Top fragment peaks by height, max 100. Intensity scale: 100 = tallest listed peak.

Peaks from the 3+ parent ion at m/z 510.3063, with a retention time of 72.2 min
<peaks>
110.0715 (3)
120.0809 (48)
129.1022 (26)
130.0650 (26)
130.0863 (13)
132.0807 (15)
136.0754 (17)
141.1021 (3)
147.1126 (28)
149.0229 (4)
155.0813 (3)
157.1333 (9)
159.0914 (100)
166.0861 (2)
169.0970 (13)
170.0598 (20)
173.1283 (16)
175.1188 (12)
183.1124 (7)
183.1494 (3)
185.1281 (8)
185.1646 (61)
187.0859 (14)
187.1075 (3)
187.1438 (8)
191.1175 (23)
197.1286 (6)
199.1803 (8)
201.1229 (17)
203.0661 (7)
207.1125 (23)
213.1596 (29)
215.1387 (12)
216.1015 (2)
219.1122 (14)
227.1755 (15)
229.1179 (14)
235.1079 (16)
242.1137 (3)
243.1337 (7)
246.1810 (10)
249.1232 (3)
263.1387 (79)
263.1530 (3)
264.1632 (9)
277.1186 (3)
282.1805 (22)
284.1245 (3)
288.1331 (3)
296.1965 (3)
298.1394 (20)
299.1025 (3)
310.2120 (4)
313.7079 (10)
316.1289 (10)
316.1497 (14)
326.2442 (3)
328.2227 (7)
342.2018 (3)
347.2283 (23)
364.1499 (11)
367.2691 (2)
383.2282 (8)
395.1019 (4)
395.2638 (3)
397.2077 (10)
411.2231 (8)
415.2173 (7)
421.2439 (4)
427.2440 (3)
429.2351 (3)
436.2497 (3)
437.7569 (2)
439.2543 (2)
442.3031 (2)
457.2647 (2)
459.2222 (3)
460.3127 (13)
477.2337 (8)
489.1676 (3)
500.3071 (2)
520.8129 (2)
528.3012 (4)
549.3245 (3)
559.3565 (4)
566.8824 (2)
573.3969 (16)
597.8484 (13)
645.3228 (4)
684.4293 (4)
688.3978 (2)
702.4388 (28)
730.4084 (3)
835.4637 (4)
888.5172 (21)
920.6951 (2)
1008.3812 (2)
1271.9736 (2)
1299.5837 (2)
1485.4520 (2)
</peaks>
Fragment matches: 147.1126 [y1]; 246.1810 [y2]; 347.2283 [y3]; 460.3127 [y4]; 573.3969 [y5]; 702.4388 [y6]; 888.5172 [y7]; 213.1596 [b2]; 326.2442 [b3]; 528.3012 [b5]; 129.1022 [y1-H2O]; 130.0863 [y1-NH3]; 442.3031 [y4-H2O]; 684.4293 [y6-H2O]; 436.2497 [y7-NH3++]; 185.1646 [a2]; 500.3071 [a5]; 298.1394 [internal LDS-H2O]; 310.2120 [internal LLT-H2O]; 316.1497 [internal LDS]; 328.2227 [internal LLT]; 342.2018 [internal ILD]; 429.2351 [internal ILDS]; 457.2647 [internal ELLT]; 159.0914 [immonium W]
Top candidate: VILDSIWELLTVK, probability 99%
Modified residues: none
Bonds covered: 10 of 12
Protein: Uncharacterized protein (VSAL_I2848, B6ENB4)
Location: 50-62
Neutral mass: 1527.897 Da
Residues the ladder does not order: V1-I2, D4-S5

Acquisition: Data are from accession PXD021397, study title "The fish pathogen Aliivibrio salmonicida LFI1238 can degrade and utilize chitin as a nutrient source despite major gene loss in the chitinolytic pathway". organism=Aliivibrio salmonicida LFI1238. Sample conditions: strain: LFI1238; medium: minimal medium with 1% beta-chitin as sole carbon source; time: mid-exponential phase. Cleavage enzyme: trypsin. Tandem mass spectra were obtained on Q Exactive by means of HCD fragmentation.